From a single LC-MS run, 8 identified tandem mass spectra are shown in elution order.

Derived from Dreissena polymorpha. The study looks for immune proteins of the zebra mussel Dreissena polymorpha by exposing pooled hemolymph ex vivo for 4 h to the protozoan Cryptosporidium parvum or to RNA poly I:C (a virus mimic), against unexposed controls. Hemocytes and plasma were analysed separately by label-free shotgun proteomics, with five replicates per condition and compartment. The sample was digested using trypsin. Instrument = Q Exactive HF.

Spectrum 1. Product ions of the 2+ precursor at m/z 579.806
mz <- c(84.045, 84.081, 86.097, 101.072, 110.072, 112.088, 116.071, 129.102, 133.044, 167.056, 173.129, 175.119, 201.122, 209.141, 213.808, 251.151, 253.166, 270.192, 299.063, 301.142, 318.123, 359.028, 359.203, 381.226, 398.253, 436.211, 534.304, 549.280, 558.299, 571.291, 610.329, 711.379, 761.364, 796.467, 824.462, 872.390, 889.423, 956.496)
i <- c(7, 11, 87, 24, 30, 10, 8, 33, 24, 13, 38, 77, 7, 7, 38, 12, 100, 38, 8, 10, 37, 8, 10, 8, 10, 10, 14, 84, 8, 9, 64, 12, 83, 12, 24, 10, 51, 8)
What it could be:
1. LRQPDTIC(cam)R	secure, 99%
Monoisotopic mass: 1157.5975 Da
Residues whose order the peaks leave open: L1-R2, P4-D5
Identified fragments: imm(Q-NH3) at 84.045 | imm(L/I) at 86.097 | imm(Q) at 101.072 | imm(R-NH3) at 112.088 | imm(C(cam)) at 133.044 | y1 at 175.119 | b2-NH3 at 253.166 | b2 at 270.192 | y2-NH3 at 318.123 | b3-NH3 at 381.226 | b3 at 398.253 | y7-H2O++ at 436.211 | y4 at 549.280 | precursor-NH3++ at 571.291 | b5 at 610.329 | b6 at 711.379 | y6 at 761.364 | a7 at 796.467 | b7 at 824.462 | y7-NH3 at 872.390 | y7 at 889.423

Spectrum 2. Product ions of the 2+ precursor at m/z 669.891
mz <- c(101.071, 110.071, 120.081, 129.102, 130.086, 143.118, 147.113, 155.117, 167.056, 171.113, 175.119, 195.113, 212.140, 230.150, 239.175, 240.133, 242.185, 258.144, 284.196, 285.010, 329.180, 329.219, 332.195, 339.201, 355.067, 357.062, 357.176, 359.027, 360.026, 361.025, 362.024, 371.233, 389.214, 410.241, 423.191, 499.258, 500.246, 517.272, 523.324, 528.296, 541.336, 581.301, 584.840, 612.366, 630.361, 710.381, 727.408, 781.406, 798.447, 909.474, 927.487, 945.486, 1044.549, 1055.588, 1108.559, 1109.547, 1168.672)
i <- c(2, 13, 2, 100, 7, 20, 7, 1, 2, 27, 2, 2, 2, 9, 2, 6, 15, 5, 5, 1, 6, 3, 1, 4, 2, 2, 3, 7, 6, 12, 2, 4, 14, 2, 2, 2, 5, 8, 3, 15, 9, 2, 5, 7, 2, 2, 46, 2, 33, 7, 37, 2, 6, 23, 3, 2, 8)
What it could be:
1. KELLQPLVNER	secure, 99%
Monoisotopic mass: 1337.7667 Da
Residues whose order the peaks leave open: K1-E2, L4-Q5, V8-E10
Identified fragments: imm(Q) at 101.071 | y1 at 175.119 | a2 at 230.150 | b2-H2O at 240.133 | b2 at 258.144 | b3 at 371.233 | y4-H2O at 499.258 | y4-NH3 at 500.246 | y4 at 517.272 | b5 at 612.366 | y5 at 630.361 | y6-NH3 at 710.381 | y6 at 727.408

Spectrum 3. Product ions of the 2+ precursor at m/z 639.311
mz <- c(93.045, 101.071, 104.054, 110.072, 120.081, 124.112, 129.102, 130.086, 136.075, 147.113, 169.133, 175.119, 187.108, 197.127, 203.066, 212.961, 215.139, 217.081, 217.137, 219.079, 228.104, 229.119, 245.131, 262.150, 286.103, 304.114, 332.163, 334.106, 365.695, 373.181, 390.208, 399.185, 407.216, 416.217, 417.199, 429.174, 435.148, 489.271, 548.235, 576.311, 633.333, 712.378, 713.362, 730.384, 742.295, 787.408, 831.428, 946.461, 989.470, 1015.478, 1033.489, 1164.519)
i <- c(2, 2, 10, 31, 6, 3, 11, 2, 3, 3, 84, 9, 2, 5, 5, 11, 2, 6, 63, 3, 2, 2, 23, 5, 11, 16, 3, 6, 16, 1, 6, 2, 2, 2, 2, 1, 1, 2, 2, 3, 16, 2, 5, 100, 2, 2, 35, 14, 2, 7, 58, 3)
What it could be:
1. LMSDTPGSVQSR	secure, 99%
Monoisotopic mass: 1276.6082 Da
Residues whose order the peaks leave open: none
Identified fragments: imm(Q) at 101.071 | imm(M) at 104.054 | y1 at 175.119 | internal-SV at 187.108 | internal-SD at 203.066 | internal-DT at 217.081 | a2 at 217.137 | internal-MS at 219.079 | b2 at 245.131 | y2 at 262.150 | internal-SDT-H2O at 286.103 | internal-SDT at 304.114 | b3 at 332.163 | internal-MSD at 334.106 | y7++ at 365.695 | y3-NH3 at 373.181 | y3 at 390.208 | y8-H2O++ at 407.216 | y8++ at 416.217 | b4-H2O at 429.174 | y4 at 489.271 | b5 at 548.235 | y5 at 576.311 | y6 at 633.333 | y7-H2O at 712.378 | y7-NH3 at 713.362 | y7 at 730.384 | y8 at 831.428 | y9 at 946.461 | y10-H2O at 1015.478 | y10 at 1033.489 | y11 at 1164.519

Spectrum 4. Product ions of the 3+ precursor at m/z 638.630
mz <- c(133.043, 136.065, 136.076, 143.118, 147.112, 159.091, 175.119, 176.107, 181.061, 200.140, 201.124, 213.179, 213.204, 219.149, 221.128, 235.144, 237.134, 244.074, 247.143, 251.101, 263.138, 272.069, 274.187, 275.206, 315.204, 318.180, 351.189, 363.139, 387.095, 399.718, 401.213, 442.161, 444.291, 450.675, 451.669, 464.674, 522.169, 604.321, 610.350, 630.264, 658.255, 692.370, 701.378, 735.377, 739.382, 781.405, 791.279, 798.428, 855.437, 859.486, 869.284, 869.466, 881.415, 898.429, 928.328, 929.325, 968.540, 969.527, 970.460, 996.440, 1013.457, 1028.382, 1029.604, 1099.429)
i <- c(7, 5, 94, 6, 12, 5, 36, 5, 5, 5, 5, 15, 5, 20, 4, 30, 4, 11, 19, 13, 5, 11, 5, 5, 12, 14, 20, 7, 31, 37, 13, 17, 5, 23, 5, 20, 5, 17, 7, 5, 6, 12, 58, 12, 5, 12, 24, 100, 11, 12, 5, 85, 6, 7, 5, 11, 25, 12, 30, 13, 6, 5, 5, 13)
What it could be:
1. QC(cam)DYQNHVAPPC(cam)GLVR	secure, 99%
Monoisotopic mass: 1912.8672 Da
Residues whose order the peaks leave open: Q1-H7, G13-L14
Identified fragments: imm(C(cam)) at 133.043 | imm(Y) at 136.076 | y1 at 175.119 | internal-HV at 237.134 | b2-NH3 at 272.069 | y2 at 274.187 | y6++ at 351.189 | b3-NH3 at 387.095 | y7++ at 399.718 | y4 at 444.291 | b7-H2O++ at 464.674 | y5 at 604.321 | y6 at 701.378 | y7-NH3 at 781.405 | b6-H2O at 791.279 | y7 at 798.428 | y8 at 869.466 | b7-H2O at 928.328 | b7-NH3 at 929.325 | y9 at 968.540 | b8-NH3 at 1028.382 | b9-NH3 at 1099.429

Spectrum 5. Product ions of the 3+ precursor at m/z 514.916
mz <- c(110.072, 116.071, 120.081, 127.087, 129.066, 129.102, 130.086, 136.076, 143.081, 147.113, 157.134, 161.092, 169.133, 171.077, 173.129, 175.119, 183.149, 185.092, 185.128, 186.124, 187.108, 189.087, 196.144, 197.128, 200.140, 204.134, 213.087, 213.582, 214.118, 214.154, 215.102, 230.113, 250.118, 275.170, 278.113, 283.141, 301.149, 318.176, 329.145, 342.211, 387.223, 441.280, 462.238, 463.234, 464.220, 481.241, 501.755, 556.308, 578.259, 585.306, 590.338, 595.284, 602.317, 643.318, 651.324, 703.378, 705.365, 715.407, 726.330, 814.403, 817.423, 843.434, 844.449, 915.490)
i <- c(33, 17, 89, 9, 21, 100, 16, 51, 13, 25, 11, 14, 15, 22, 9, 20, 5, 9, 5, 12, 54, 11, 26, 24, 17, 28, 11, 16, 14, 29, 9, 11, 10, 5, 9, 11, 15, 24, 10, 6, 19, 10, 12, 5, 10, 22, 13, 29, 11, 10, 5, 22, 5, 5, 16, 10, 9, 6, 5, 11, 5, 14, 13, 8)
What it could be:
1. KVNVDFNMNYNGK	secure, 99%
Monoisotopic mass: 1541.7297 Da
Residues whose order the peaks leave open: K1-N3
Identified fragments: imm(F) at 120.081 | y1-H2O at 129.102 | y1-NH3 at 130.086 | imm(Y) at 136.076 | y1 at 147.113 | y2-H2O at 186.124 | y2-NH3 at 187.108 | y2 at 204.134 | y3-NH3 at 301.149 | y3 at 318.176 | internal-NVD at 329.145 | b3 at 342.211 | b4 at 441.280 | y4-NH3 at 464.220 | y4 at 481.241 | b5 at 556.308 | y5-NH3 at 578.259 | y5 at 595.284 | b6 at 703.378 | y6 at 726.330 | b7 at 817.423

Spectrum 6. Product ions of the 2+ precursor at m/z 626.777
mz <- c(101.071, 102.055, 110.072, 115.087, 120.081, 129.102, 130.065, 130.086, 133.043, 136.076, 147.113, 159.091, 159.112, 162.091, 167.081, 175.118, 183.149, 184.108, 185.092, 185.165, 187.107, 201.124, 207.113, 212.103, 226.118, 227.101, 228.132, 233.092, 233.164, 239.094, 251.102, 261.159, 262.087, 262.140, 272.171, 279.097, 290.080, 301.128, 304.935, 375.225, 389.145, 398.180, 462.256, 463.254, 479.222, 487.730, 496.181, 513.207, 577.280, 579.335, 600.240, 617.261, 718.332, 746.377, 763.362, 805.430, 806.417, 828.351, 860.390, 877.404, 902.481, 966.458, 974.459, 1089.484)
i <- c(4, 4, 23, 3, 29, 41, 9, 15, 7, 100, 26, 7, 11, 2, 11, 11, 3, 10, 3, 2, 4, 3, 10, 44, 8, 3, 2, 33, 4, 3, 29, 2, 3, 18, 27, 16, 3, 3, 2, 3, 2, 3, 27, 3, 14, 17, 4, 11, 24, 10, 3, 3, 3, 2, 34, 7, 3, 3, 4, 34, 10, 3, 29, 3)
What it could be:
1. YDPNWDSLDK	secure, 99%
Monoisotopic mass: 1251.5408 Da
Residues whose order the peaks leave open: none
Identified fragments: y1-H2O at 129.102 | y1-NH3 at 130.086 | imm(Y) at 136.076 | y1 at 147.113 | imm(W) at 159.091 | internal-PN-CO at 184.108 | internal-SL at 201.124 | internal-PN at 212.103 | a2 at 251.102 | y2 at 262.140 | b2 at 279.097 | internal-NW at 301.128 | y3 at 375.225 | internal-WDS at 389.145 | internal-PNW at 398.180 | y4 at 462.256 | y8-NH3++ at 479.222 | y8++ at 487.730 | internal-DPNW at 513.207 | y5 at 577.280 | internal-PNWDS at 600.240 | y6 at 763.362 | y7 at 877.404 | y8 at 974.459 | y9 at 1089.484

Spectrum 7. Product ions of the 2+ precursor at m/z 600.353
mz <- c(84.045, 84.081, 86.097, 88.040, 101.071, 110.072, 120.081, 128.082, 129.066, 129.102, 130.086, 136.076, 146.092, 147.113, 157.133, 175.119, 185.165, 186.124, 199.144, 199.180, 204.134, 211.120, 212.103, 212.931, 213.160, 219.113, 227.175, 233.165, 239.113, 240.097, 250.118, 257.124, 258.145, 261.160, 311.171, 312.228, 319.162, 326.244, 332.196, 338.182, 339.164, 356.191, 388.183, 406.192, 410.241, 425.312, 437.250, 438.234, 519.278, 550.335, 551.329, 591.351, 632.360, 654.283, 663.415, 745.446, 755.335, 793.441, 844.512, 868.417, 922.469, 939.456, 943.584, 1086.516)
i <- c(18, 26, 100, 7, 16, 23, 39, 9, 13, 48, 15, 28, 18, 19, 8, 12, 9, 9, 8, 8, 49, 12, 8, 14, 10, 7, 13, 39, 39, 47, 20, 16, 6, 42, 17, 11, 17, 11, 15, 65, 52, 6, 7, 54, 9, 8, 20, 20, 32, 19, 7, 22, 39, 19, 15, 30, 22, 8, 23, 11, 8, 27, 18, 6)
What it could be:
1. QQVVILISDGK	secure, 99%
Monoisotopic mass: 1198.6921 Da
Residues whose order the peaks leave open: none
Identified fragments: imm(Q-NH3) at 84.045 | imm(K-NH3) at 84.081 | imm(L/I) at 86.097 | imm(D) at 88.040 | a1 at 101.071 | y1-H2O at 129.102 | y1-NH3 at 130.086 | y1 at 147.113 | internal-VI-CO at 185.165 | y2-H2O at 186.124 | internal-VV at 199.144 | internal-IL-CO at 199.180 | y2 at 204.134 | internal-VI at 213.160 | internal-IL at 227.175 | b2-H2O at 239.113 | b2-NH3 at 240.097 | b2 at 257.124 | internal-VVI at 312.228 | y3 at 319.162 | internal-VIL at 326.244 | b3-H2O at 338.182 | b3-NH3 at 339.164 | b3 at 356.191 | y4-H2O at 388.183 | y4 at 406.192 | internal-VVIL at 425.312 | b4-H2O at 437.250 | b4-NH3 at 438.234 | y5 at 519.278 | b5-H2O at 550.335 | precursor-H2O++ at 591.351 | y6 at 632.360 | b6-H2O at 663.415 | y7 at 745.446 | y8 at 844.512 | y9 at 943.584
Probable second peptide in the scan: IFALTGSGDYR [z=2] - y1 at 175.119 | b2 at 261.160 | b3 at 332.196 | y6 at 654.283 | y7 at 755.335 | y8 at 868.417 | y9 at 939.456 | y10 at 1086.516

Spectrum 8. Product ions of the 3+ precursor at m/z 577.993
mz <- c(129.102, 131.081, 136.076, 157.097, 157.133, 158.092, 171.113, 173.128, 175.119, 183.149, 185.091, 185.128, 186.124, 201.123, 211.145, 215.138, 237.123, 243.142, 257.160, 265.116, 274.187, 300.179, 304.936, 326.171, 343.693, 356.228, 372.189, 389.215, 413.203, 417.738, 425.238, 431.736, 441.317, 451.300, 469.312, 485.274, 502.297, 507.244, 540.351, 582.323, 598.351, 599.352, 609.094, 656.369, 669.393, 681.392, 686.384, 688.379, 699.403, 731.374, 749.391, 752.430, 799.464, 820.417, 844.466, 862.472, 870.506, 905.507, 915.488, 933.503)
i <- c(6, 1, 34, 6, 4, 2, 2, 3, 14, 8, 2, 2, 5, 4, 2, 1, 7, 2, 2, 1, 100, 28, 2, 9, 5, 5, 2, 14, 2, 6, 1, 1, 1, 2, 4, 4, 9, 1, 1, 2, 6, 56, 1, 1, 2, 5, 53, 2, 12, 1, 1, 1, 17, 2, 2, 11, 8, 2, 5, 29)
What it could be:
1. LGGKLETYAISPIDVR	secure, 99%
Monoisotopic mass: 1730.9567 Da
Residues whose order the peaks leave open: L1-G2, G3-K4
Identified fragments: imm(Y) at 136.076 | internal-SP-CO at 157.097 | internal-AI-CO at 157.133 | y1-NH3 at 158.092 | b2 at 171.113 | internal-IS-CO at 173.128 | y1 at 175.119 | internal-PI-CO at 183.149 | internal-SP at 185.091 | internal-AI at 185.128 | internal-GK at 186.124 | internal-IS at 201.123 | internal-PI at 211.145 | internal-TY-CO at 237.123 | y4-NH3++ at 243.142 | y2-NH3 at 257.160 | internal-TY at 265.116 | y2 at 274.187 | y5++ at 300.179 | internal-PID at 326.171 | y6++ at 343.693 | b4 at 356.228 | y3-NH3 at 372.189 | y3 at 389.215 | internal-SPID at 413.203 | internal-PIDV at 425.238 | b8++ at 431.736 | a5 at 441.317 | b5-H2O at 451.300 | b5 at 469.312 | y4-NH3 at 485.274 | y4 at 502.297 | internal-LETY at 507.244 | y5-NH3 at 582.323 | b6 at 598.351 | y5 at 599.352 | b7-H2O at 681.392 | y6 at 686.384 | b7 at 699.403 | y7 at 799.464 | b8-H2O at 844.466 | b8 at 862.472 | y8 at 870.506 | a9 at 905.507 | b9-H2O at 915.488 | b9 at 933.503